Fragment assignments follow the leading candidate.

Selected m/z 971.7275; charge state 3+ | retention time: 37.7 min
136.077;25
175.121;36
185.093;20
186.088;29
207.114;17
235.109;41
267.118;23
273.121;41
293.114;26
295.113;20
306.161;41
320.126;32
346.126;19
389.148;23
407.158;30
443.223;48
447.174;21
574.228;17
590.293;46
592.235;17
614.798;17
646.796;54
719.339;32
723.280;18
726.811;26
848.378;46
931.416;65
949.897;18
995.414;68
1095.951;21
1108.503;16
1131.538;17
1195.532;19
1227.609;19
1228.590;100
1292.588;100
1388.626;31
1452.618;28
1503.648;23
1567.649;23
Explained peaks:
y1	175.121
y2	306.161
y3	443.223
y4	590.293
y5	719.339
y6	848.378
y7	995.414
y8	1108.503
y9	1195.532
y10	1292.588
y10(2+)	646.796
y11	1452.618
y11(2+)	726.811
y12	1567.649
y15(2+)	949.897
y17(2+)	1095.951
b3	320.126
b4	407.158
b6	592.235
b7	723.280
y7-64	931.416
y9-64	1131.538
y10-64	1228.590
y10-64(2+)	614.798
y11-64	1388.626
y12-64	1503.648
b4-18	389.148
b6-18	574.228
int PS	185.093
int GQ	186.088
int FS-28	207.114
int FS	235.109
int MY-28	267.118
int SGQ	273.121
int YE	293.114
int MY	295.113
int TED	346.126
int TTED	447.174
immonium Y	136.077
Putative peptide: GDFSGQMYETTEDC(+57.02)PSIM(+15.99)EQ(+0.98)FHMR
Conf.: 0.99
Chemical formula: C121H177N31O45S4 | Backbone bonds with an ion: 17 of 23 | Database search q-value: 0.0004 | Protein match: Gamma-crystallin S (CRYGS, P22914) | Organism: Homo sapiens | Neutral mass: 2912.161 Da | Order not fixed by the main ion series: G1-F3, G5-Q6, Y8-E9, T10-E12

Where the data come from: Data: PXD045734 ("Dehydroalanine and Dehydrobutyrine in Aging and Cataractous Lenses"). This one is from Homo sapiens. The sample: material: lens fiber cells; extract: urea-insoluble fraction. Enzyme used for proteolysis: trypsin. How were the spectra acquired? On Q Exactive, using HCD.